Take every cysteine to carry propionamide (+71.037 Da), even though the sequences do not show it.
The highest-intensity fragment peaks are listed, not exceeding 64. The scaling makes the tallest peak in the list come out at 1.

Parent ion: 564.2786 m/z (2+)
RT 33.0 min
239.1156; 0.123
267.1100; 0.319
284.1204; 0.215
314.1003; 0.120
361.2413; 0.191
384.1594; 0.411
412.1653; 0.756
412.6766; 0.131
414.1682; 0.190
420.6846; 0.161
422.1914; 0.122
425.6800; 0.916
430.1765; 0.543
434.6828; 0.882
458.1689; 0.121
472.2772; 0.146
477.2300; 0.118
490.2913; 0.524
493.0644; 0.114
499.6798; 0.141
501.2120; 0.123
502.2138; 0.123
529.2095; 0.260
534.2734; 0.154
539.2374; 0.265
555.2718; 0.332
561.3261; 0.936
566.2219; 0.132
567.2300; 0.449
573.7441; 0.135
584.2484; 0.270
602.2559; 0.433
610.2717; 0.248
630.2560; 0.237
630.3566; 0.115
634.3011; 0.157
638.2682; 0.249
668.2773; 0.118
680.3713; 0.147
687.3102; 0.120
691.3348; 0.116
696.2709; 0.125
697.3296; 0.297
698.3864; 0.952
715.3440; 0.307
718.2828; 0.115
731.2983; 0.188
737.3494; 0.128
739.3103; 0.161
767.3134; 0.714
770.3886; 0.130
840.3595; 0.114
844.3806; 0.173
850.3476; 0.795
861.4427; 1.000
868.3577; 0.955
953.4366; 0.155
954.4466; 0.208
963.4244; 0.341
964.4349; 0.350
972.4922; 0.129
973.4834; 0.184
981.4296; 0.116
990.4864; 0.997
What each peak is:
- y3+, 361.2413
- y4+, 490.2913
- y5+, 561.3261
- y6+, 698.3864
- y7+, 861.4427
- y8+, 990.4864
- b2+, 267.1100
- b3+, 430.1765
- b4+, 567.2300
- b4++, 284.1204
- b5+, 638.2682
- b6+, 767.3134
- b6++, 384.1594
- b7+, 868.3577
- b7++, 434.6828
- b8+, 981.4296
- y4-H2O+, 472.2772
- y6-H2O+, 680.3713
- y8-H2O+, 972.4922
- b3-H2O+, 412.1653
- b7-H2O+, 850.3476
- b7-H2O++, 425.6800
- b8-H2O+, 963.4244
- a2+, 239.1156
- a4+, 539.2374
- a5+, 610.2717
- a7+, 840.3595
- parent-H2O++, 555.2718
- internal-EYHA, 501.2120
- b8-H2O+ 13C, 964.4349
Call: HEYHAETIK
Probability correct: 0.99
Competing matches: none close
PTMs: none; Elemental formula: C50H74N14O16; Error: +1.7 ppm; Backbone bonds with an ion: 8 of 8; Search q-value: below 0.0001; From protein: Pyruvate kinase PKM (PKM, P14618); Order not fixed by the main ion series: none

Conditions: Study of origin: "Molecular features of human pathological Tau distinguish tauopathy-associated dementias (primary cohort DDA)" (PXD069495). This sample is of Homo sapiens origin. Sample conditions: material: cerebral cortex; clinical group: chronic traumatic encephalopathy; extract: sarkosyl-insoluble fraction. Protease: trypsin. Spectra from timsTOF Pro.